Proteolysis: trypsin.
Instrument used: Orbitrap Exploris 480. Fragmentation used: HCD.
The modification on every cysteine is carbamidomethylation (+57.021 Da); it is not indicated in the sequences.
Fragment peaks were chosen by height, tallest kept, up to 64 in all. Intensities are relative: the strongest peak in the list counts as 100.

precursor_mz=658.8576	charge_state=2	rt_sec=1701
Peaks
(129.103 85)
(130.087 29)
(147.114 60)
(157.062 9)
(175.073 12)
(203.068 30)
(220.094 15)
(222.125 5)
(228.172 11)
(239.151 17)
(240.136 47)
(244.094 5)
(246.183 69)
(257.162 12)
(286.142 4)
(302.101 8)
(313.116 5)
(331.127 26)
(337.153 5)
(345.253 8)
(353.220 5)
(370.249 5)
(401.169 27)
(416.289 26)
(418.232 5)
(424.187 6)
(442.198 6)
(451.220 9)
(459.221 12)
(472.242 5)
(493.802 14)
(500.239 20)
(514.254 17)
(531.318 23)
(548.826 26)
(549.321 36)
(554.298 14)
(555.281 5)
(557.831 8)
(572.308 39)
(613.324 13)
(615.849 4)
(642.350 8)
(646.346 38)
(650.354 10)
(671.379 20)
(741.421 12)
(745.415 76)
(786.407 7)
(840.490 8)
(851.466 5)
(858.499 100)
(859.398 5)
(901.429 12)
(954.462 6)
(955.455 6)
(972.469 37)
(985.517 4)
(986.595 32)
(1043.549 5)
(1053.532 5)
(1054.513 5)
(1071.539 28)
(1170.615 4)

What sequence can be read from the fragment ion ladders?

The neutral mass of the precursor (m/z 658.8576, 2+) is 1315.701 Da.

Stepping through the y ions from the C-terminus, beginning from water plus a proton (19.018):
y1 147.114: +128.096 = K
y2 246.183: +99.069 = V
y3 345.253: +99.070 = V
y4 416.289: +71.036 = A
y5 531.318: +115.029 = D
y6 646.346: +115.028 = D
y7 745.415: +99.069 = V
y8 858.499: +113.084 = L/I
y9 986.595: +128.096 = K
Going from the last y ion to the whole peptide (MH+): 330.11 = a stretch of undetermined residues

b series (read from the N-terminus; start 1.007, a proton):
b2 203.068: +202.061 = a gap that may be A + M, or D + S (this step gives no order)
b3 331.127: +128.059 = Q
b4 459.221: +128.094 = K
b5 572.308: +113.087 = L/I
b6 671.379: +99.071 = V
b7 786.407: +115.028 = D
b8 901.429: +115.022 = D
b9 972.469: +71.040 = A
b10 1071.539: +99.070 = V
b11 1170.615: +99.076 = V
The gap from the last b ion to the whole peptide (MH+, less water) is 128.08, which corresponds to K

What the steps support is <202.061>QKLVDDAVVK; they leave the rest open. Any L could be I.

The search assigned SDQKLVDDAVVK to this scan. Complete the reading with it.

SD weighs 202.059, for the gap of 202.061.
Total: 1315.698 Da calculated, 1315.701 Da from the precursor.

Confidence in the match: firm
Explained peaks:
ion	m/z
y1	147.114
y2	246.183
y3	345.253
y4	416.289
y5	531.318
y6	646.346
y7	745.415
y8	858.499
y9	986.595
y9++	493.802
y10++	557.831
b2	203.068
b3	331.127
b4	459.221
b5	572.308
b6	671.379
b7	786.407
b8	901.429
b8++	451.220
b9	972.469
b10	1071.539
b11	1170.615
y1-H2O	129.103
y1-NH3	130.087
y2-H2O	228.172
y8-H2O	840.490
y10-H2O++	548.826
y10-NH3++	549.321
b3-H2O	313.116
b4-NH3	442.198
b5-H2O	554.298
b5-NH3	555.281
b9-H2O	954.462
b10-H2O	1053.532
b10-NH3	1054.513
a2	175.073
a10	1043.549
precursor-NH3++	650.354
internal DQ	244.094
internal QK	257.162
internal DAV	286.142
internal DDA	302.101
internal QKL	370.249
internal VDDA	401.169